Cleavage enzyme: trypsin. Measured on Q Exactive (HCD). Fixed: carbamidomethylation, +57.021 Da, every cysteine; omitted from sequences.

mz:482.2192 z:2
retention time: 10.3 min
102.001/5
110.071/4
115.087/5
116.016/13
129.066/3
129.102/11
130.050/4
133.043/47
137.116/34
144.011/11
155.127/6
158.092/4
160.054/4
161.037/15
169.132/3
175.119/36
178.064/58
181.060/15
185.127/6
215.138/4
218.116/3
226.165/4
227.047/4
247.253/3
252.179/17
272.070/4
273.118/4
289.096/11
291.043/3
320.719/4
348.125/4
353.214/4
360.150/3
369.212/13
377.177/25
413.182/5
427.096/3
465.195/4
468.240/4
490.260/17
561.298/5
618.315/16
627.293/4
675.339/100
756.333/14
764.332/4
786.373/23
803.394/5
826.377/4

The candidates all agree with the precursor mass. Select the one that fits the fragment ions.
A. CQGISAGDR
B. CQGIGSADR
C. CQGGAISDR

Answer: C

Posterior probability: 99%
Identified fragments: internal-GA = 129.066, a1 = 133.043, y1-NH3 = 158.092, y1 = 175.119, internal-AI = 185.127, b2-NH3 = 272.070, y2-NH3 = 273.118, b2 = 289.096, y3-NH3 = 360.150, y3 = 377.177, y4 = 490.260, y5 = 561.298, y6 = 618.315, y7 = 675.339, y8-NH3 = 786.373, y8 = 803.394